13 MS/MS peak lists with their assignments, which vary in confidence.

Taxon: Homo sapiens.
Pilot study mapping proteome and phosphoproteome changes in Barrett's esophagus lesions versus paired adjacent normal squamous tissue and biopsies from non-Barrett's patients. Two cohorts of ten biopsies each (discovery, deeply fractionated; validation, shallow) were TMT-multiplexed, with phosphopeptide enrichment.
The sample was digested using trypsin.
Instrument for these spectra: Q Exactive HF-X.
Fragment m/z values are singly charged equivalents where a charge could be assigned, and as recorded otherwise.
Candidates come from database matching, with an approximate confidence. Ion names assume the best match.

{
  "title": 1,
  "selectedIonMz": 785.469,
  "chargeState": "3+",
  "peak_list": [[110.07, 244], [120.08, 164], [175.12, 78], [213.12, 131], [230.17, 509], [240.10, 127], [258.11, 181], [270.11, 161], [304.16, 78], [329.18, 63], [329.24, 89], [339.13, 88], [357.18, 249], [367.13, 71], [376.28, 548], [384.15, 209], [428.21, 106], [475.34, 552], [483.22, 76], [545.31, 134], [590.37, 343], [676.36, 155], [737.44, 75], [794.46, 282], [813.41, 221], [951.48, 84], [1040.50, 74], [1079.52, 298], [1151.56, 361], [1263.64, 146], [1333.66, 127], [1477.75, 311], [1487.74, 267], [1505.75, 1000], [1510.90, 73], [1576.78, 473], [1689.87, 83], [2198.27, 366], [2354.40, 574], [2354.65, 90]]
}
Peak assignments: 376.28 = y1 +K[TMT6plex], 1510.90 = y9, 329.24 = b1 +[TMT6plex]-V, 2354.40 = prec, 120.08 = immonium F, 230.17 = tag ion
What it could be:
  [TMT6plex]-VTISVDTSK[TMT6plex]NQFSLK[TMT6plex]	possible

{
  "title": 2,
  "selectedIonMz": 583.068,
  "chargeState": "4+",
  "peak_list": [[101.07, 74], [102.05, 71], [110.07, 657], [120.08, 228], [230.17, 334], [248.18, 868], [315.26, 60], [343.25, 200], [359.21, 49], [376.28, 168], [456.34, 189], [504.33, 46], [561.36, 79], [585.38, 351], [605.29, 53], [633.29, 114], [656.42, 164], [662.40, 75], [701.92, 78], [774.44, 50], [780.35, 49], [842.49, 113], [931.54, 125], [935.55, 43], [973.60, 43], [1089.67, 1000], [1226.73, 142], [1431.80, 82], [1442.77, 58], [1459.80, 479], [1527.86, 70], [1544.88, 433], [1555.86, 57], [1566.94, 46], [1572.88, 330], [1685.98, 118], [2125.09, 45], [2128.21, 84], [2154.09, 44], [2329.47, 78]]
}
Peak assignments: 376.28 = y1 +K[TMT6plex], 701.92 = y8(2+), 633.29 = b3 +[TMT6plex]-DC[Carbamidomethyl]Q, 780.35 = b4 +F, 605.29 = a3, 101.07 = immonium Q, 102.05 = immonium E, 120.08 = immonium F, 230.17 = tag ion
What it could be:
  [TMT6plex]-DC[Carbamidomethyl]QFFPDK[TMT6plex]VQTEK[TMT6plex]	probable

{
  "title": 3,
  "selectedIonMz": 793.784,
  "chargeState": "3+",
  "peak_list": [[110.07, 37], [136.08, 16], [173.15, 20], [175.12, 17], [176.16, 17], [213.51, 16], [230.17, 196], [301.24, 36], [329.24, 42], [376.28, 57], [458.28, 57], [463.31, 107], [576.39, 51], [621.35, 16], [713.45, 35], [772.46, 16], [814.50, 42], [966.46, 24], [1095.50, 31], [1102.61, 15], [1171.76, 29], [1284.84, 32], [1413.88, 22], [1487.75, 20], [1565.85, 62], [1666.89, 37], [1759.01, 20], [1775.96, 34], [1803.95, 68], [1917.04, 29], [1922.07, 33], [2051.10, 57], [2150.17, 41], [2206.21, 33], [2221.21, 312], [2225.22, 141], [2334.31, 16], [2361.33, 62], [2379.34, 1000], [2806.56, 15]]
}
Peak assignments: 376.28 = y1 +K[TMT6plex], 463.31 = y2 +S, 576.39 = y3 +I, 713.45 = y4 +H, 814.50 = y5 +T, 1171.76 = y6 +K[TMT6plex], 1284.84 = y7 +L, 1413.88 = y8 +E, 1759.01 = y11 +SEE, 1922.07 = y12 +Y, 2051.10 = y13 +E, 329.24 = b1 +[TMT6plex]-V, 458.28 = b2 +E, 621.35 = b3 +Y, 966.46 = b6 +SEE, 1095.50 = b7 +E, 1565.85 = b9 +LK[TMT6plex], 1666.89 = b10 +T, 1803.95 = b11 +H, 1917.04 = b12 +I, 301.24 = a1, 1775.96 = a11, 2379.34 = prec, 110.07 = immonium H, 136.08 = immonium Y, 230.17 = tag ion
What it could be:
  [TMT6plex]-VEYSEEELK[TMT6plex]THISK[TMT6plex]	confident

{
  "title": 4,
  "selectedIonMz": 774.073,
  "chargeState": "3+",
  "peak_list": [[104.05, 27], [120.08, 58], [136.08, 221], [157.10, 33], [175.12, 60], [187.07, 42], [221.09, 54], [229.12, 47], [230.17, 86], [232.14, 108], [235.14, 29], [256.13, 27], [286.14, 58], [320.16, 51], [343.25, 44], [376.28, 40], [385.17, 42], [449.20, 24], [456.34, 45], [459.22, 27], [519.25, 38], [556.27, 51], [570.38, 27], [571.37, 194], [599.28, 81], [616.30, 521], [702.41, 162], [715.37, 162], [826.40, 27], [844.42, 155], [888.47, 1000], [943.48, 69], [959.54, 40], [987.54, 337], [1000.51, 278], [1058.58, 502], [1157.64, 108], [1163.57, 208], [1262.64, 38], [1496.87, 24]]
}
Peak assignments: 175.12 = y1 +R, 232.14 = y2 +G, 519.25 = y5 +GTE, 616.30 = y6 +P, 715.37 = y7 +V, 844.42 = y8 +E, 943.48 = y9 +V, 1000.51 = y10 +G, 1163.57 = y11 +Y, 1262.64 = y12 +V, 343.25 = b1 +[TMT6plex]-L, 456.34 = b2 +L, 571.37 = b3 +D, 702.41 = b4 +M, 888.47 = b6 +AD, 987.54 = b7 +V, 1058.58 = b8 +A, 1157.64 = b9 +V, 599.28 = y6-NH3, 826.40 = y8-H2O, 959.54 = a7, 157.10 = int(GV), 187.07 = int(AD), 221.09 = int(YG), 229.12 = int(LD), 256.13 = int(PGT), 286.14 = int(ADV), 320.16 = int(VYG), 385.17 = int(PGTE), 449.20 = int(YGVE), 104.05 = immonium M, 136.08 = immonium Y, 230.17 = tag ion
What it could be:
  [TMT6plex]-LLDMADVAVYGVEVPGTEGR	confident

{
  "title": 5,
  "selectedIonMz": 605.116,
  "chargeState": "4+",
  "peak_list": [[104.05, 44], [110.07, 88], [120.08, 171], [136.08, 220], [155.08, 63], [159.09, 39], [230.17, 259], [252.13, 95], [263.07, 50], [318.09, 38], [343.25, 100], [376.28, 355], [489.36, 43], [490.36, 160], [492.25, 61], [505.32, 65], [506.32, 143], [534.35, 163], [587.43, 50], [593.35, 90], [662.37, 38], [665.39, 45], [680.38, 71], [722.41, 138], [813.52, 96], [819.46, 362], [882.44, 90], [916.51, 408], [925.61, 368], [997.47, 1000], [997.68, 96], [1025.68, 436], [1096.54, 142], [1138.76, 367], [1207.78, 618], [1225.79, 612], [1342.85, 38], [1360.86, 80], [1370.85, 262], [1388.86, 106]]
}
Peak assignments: 376.28 = y1 +K[TMT6plex], 534.35 = y3 +AS, 665.39 = y4 +M, 722.41 = y5 +G, 819.46 = y6 +P, 916.51 = y7 +P, 587.43 = b1 +[TMT6plex]-K[TMT6plex], 813.52 = b3 +PE, 1025.68 = b5 +LV, 1138.76 = b6 +I, 1225.79 = b7 +S, 1388.86 = b8 +Y, 1207.78 = b7-H2O, 1370.85 = b8-H2O, 997.68 = a5, 1360.86 = a8, 155.08 = int(PG), 252.13 = int(PPG), 104.05 = immonium M, 136.08 = immonium Y, 230.17 = tag ion
What it could be:
  [TMT6plex]-K[TMT6plex]PELVISYLPPGMASK[TMT6plex]	confident

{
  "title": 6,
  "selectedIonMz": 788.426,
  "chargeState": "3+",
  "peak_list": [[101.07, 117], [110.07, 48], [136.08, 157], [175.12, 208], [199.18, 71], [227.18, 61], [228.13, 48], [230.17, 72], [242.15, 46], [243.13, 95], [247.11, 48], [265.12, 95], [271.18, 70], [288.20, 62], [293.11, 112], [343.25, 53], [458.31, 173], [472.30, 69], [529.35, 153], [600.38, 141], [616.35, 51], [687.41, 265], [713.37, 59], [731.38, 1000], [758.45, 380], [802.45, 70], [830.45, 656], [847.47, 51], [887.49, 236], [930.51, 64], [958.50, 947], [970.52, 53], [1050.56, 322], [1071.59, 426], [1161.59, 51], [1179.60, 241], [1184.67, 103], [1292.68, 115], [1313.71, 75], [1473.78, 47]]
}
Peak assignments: 175.12 = y1 +R, 288.20 = y2 +I, 458.31 = y4 +GL, 529.35 = y5 +A, 600.38 = y6 +A, 687.41 = y7 +S, 758.45 = y8 +A, 887.49 = y9 +E, 1050.56 = y10 +Y, 1179.60 = y11 +E, 1292.68 = y12 +L, 343.25 = b1 +[TMT6plex]-L, 472.30 = b2 +E, 616.35 = b4 +GS, 731.38 = b5 +D, 830.45 = b6 +V, 958.50 = b7 +Q, 1071.59 = b8 +L, 1184.67 = b9 +L, 1313.71 = b10 +E, 271.18 = y2-NH3, 1161.59 = y11-H2O, 713.37 = b5-H2O, 802.45 = a6, 930.51 = a7, 199.18 = int(LL-CO), 227.18 = int(LL), 228.13 = int(VQ), 242.15 = int(QL), 243.13 = int(LE), 265.12 = int(EY-CO), 293.11 = int(EY), 101.07 = immonium Q, 136.08 = immonium Y, 230.17 = tag ion
What it could be:
  [TMT6plex]-LEGSDVQLLEYEASAAGLIR	confident

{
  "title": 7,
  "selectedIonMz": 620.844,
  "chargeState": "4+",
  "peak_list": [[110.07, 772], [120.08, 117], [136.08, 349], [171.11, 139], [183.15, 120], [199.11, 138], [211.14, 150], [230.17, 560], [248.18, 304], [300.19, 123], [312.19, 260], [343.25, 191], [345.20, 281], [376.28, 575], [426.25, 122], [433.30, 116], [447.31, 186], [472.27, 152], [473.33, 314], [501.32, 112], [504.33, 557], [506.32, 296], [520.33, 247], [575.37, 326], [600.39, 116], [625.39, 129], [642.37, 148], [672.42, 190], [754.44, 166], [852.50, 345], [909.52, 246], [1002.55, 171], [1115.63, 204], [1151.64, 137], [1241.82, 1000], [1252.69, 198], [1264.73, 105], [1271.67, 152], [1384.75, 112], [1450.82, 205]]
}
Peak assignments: 376.28 = y1 +K[TMT6plex], 447.31 = y2 +A, 504.33 = y3 +G, 575.37 = y4 +A, 672.42 = y5 +P, 343.25 = b1 +[TMT6plex]-L, 1002.55 = b7, 1115.63 = b8 +L, 1252.69 = b9 +H, 501.32 = a3, 110.07 = immonium H, 230.17 = tag ion
What it could be:
  [TMT6plex]-LGELTMQLHPVADSSPAGAK[TMT6plex]	probable

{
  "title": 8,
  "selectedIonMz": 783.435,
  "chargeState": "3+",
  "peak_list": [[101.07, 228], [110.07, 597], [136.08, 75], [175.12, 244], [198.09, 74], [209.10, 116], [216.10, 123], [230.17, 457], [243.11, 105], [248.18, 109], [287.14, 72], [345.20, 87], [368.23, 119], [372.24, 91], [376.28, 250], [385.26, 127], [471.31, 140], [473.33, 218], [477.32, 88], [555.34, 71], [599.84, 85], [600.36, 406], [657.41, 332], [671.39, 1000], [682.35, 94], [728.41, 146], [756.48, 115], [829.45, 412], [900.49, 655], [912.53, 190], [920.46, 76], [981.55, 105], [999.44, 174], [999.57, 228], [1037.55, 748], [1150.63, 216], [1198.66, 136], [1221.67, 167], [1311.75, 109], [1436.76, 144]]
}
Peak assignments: 175.12 = y1 +R, 385.26 = y3 +PL, 728.41 = y6 +SQQ, 829.45 = y7 +T, 900.49 = y8 +A, 1037.55 = y9 +H, 1150.63 = y10 +L, 1221.67 = y11 +A, 1436.76 = y13 +SQ, 372.24 = b2 +[TMT6plex]-AA, 471.31 = b3 +V, 600.36 = b4 +E, 671.39 = b5 +A, 912.53 = b7 +LQ, 999.57 = b8 +S, 1198.66 = b10 +QA, 1311.75 = b11 +L, 368.23 = y3-NH3, 981.55 = b8-H2O, 198.09 = int(QS-H2O), 209.10 = int(HA), 216.10 = int(QS), 287.14 = int(SQA), 101.07 = immonium Q, 110.07 = immonium H, 230.17 = tag ion
What it could be:
  [TMT6plex]-AAVEALQSQALHATSQQPLR	confident

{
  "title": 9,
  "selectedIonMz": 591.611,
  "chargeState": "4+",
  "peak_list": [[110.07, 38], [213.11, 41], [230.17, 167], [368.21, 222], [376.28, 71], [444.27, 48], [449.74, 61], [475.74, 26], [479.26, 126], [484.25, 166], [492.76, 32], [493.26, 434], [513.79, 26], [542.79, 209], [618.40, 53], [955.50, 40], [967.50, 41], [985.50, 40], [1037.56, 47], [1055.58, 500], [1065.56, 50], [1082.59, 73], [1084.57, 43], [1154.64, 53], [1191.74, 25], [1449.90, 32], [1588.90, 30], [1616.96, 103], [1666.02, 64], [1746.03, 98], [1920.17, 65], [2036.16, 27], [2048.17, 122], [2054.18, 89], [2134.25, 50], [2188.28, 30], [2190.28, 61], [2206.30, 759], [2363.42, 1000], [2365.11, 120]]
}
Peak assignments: 376.28 = y1 +K[TMT6plex], 618.40 = y3 +IE, 1191.74 = y6 +TK[TMT6plex]D, 1920.17 = y10, 444.27 = b2 +[TMT6plex]-VD, 1746.03 = b9, 2363.42 = prec, 230.17 = tag ion
What it could be:
  [TMT6plex]-VDEK[TMT6plex]LETK[TMT6plex]DIEK[TMT6plex]	probable

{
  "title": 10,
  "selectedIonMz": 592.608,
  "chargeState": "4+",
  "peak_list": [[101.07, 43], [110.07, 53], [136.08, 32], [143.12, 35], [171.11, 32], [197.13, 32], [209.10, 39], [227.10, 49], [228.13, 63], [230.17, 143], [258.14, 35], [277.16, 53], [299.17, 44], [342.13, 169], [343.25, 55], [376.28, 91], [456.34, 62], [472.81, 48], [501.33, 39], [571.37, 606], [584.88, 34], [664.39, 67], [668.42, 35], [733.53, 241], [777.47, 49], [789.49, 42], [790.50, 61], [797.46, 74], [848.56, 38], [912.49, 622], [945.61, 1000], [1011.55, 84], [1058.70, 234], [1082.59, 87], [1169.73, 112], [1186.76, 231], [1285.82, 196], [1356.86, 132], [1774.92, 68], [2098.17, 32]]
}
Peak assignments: 376.28 = y1 +K[TMT6plex], 733.53 = y2 +K[TMT6plex], 848.56 = y3 +D, 945.61 = y4 +P, 1058.70 = y5 +L, 1186.76 = y6 +Q, 1285.82 = y7 +V, 1356.86 = y8 +A, 343.25 = b1 +[TMT6plex]-L, 456.34 = b2 +L, 571.37 = b3 +D, 668.42 = b4 +P, 797.46 = b5 +E, 912.49 = b6 +D, 1011.55 = b7 +V, 1082.59 = b8 +A, 1169.73 = y6-NH3, 584.88 = y6-H2O(2+), 777.47 = y10-NH3(2+), 143.12 = int(VA-CO), 171.11 = int(VA), 227.10 = int(PE), 228.13 = int(VQ), 299.17 = int(AVQ), 342.13 = int(DPE), 101.07 = immonium Q, 230.17 = tag ion
What it could be:
  [TMT6plex]-LLDPEDVAVQLPDK[TMT6plex]K[TMT6plex]	confident

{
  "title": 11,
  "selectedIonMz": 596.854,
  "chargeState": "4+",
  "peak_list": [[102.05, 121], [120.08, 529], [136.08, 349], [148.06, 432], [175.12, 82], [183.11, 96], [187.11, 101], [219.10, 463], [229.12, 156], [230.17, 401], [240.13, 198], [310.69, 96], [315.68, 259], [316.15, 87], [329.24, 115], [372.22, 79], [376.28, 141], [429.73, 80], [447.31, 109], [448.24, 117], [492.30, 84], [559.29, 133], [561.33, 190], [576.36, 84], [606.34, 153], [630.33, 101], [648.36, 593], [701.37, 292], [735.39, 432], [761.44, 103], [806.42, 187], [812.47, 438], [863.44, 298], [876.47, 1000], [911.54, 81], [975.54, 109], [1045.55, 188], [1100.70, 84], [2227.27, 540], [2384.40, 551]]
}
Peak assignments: 175.12 = y1 +R, 2384.40 = prec, 102.05 = immonium E, 136.08 = immonium Y, 230.17 = tag ion
What it could be:
  [TMT6plex]-LK[TMT6plex]IYEEAWTK[TMT6plex]YPR	possible

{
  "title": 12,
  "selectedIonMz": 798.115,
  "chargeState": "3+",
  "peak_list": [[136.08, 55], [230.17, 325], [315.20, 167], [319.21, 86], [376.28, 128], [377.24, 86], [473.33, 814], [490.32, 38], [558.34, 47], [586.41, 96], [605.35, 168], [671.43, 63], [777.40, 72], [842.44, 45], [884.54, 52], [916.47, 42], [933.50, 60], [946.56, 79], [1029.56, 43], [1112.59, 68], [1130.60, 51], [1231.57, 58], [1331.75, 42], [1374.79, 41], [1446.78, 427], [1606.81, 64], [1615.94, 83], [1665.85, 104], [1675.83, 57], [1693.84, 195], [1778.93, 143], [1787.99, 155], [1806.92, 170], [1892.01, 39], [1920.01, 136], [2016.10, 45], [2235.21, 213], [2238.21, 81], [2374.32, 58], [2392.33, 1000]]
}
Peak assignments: 376.28 = y1 +K[TMT6plex], 473.33 = y2 +P, 586.41 = y3 +L, 946.56 = y6 +C[Carbamidomethyl]SL, 1615.94 = y12, 1787.99 = y14 +GD, 2016.10 = y16 +LD, 377.24 = b1 +[TMT6plex]-F, 490.32 = b2 +L, 605.35 = b3 +D, 777.40 = b5 +GD, 933.50 = b6 +R, 1331.75 = b10, 1446.78 = b11 +D, 1606.81 = b12 +C[Carbamidomethyl], 1693.84 = b13 +S, 1806.92 = b14 +L, 1920.01 = b15 +L, 916.47 = b6-NH3, 1029.56 = b7-NH3, 1130.60 = b8-NH3, 1675.83 = b13-H2O, 1665.85 = a13, 1778.93 = a14, 1892.01 = a15, 2392.33 = prec, 230.17 = tag ion
What it could be:
  [TMT6plex]-FLDGDRLTLADC[Carbamidomethyl]SLLPK[TMT6plex]	confident

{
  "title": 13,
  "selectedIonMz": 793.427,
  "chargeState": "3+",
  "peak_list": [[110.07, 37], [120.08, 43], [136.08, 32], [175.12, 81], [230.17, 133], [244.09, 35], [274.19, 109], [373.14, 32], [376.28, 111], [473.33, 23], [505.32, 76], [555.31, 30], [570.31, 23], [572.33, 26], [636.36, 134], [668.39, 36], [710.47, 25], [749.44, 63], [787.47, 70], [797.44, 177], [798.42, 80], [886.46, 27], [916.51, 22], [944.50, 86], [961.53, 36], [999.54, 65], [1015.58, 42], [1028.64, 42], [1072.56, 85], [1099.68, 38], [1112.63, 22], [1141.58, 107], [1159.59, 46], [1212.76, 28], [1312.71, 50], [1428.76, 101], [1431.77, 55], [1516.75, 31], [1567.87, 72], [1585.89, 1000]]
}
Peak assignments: 376.28 = y1 +K[TMT6plex], 505.32 = y2 +E, 636.36 = y3 +M, 749.44 = y4 +I, 555.31 = b3 +[TMT6plex]-SHT, 668.39 = b4 +L, 797.44 = b5 +E, 944.50 = b6 +F, 1072.56 = b7 +Q, 1159.59 = b8 +S, 1516.75 = b11 +LED, 1141.58 = b8-H2O, 916.51 = a6, 110.07 = immonium H, 120.08 = immonium F, 230.17 = tag ion
What it could be:
  [TMT6plex]-SHTLEFQSLEDLIMEK[TMT6plex]	confident